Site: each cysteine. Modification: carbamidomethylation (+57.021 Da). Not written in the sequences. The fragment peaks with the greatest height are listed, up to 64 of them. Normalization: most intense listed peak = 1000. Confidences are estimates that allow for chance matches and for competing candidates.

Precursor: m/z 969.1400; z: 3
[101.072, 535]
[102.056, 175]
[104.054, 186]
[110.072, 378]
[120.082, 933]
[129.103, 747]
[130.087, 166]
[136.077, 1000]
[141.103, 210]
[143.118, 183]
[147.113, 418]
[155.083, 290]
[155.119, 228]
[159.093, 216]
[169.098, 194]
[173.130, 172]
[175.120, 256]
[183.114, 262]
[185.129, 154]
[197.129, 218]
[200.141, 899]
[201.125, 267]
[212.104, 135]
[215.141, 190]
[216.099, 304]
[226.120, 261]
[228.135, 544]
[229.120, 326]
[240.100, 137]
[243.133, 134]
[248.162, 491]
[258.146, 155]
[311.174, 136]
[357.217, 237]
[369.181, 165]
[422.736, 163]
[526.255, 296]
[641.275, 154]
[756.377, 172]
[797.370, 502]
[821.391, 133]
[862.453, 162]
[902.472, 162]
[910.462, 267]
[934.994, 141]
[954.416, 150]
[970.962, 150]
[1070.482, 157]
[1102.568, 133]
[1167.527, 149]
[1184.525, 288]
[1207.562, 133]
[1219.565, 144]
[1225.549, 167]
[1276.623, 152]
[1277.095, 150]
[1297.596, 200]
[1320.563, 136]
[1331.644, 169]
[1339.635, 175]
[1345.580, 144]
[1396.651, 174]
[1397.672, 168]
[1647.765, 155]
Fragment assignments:
mz,ion
147.113,y1
248.162,y2
526.255,y4
641.275,y5
797.370,y7
910.462,y8
1070.482,y9
1184.525,y10
1297.596,y11
1339.635,y24++
228.135,b2
1396.651,b13
129.103,y1-H2O
130.087,y1-NH3
200.141,a2
258.146,int SVA
101.072,immonium Q
102.056,immonium E
110.072,immonium H
136.077,immonium Y
Rank 1: NLQSIEDSVAHSDIVINCIGVDYDTK - 0.90
Modifications: only the fixed ones | Molecular formula: C123H197N33O46S | Monoisotopic mass: 2904.3811 Da | Mass error: +5.9 ppm | Explained intensity: 47% | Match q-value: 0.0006 | From protein: NAD-dependent epimerase/dehydratase domain-containing protein (CAALFM_C301610WA, A0A1D8PJA6) | Position in protein: 110-135 | Observed mass: 2904.398 Da | Order not shown by the fragments: N1-L2, Q3-D13, I14-V15, G20-V21, Y23-D24

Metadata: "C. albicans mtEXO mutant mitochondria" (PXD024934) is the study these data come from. Taxonomy: Candida albicans. The sample: material: isolated mitochondria; extract: FASP trypsin digest. The sample was digested using trypsin. Tandem mass spectra were obtained on LTQ Orbitrap Elite by means of HCD fragmentation.